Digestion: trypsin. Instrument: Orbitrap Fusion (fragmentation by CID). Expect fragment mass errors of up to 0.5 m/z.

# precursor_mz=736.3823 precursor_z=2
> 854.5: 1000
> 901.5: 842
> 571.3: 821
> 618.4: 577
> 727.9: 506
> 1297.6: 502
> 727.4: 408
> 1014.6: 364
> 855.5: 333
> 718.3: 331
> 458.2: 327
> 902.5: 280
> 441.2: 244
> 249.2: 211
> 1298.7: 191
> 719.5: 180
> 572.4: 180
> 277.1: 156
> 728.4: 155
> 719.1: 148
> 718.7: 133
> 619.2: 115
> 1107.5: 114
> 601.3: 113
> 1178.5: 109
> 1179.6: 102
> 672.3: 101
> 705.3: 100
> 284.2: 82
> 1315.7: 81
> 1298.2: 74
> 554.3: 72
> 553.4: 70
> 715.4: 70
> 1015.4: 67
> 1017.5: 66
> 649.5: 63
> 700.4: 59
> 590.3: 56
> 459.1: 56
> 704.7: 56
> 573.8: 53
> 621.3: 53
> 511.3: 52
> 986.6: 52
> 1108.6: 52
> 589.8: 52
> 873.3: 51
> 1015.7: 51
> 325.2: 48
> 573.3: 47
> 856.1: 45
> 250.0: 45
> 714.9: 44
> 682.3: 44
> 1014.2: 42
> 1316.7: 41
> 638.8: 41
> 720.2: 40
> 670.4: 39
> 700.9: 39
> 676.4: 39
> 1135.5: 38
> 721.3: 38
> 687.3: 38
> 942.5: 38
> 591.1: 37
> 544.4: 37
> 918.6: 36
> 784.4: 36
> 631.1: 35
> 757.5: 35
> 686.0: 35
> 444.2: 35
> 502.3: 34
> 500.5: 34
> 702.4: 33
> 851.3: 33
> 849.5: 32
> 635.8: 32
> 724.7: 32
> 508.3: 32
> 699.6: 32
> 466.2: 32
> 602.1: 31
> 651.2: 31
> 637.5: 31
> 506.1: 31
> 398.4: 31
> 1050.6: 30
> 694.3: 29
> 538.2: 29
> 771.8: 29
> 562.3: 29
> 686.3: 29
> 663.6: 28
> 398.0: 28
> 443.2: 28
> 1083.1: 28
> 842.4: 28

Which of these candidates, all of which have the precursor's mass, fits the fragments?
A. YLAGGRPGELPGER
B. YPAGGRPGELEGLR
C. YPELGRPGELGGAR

YLAGGRPGELPGER, listed as A.

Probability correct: 99%
Fragment matches:
mz,ion
854.5,y8
901.5,b9
571.3,y5
618.4,b6
727.9,prec-H2O²⁺
1297.6,b13
1014.6,b10
855.5,y8+i
458.2,y4
902.5,b9+i
441.2,y4-NH3
249.2,a2
572.4,y5+i
277.1,b2
1107.5,y11-NH3
601.3,b6-NH3
1178.5,y12-NH3
1179.6,y12-NH3+i
715.4,b7
700.4,y6
590.3,a6
459.1,y4+i
986.6,a10
1108.6,y11-NH3+i
682.3,y6-H2O
444.2,b5-H2O
1050.6,y10-NH3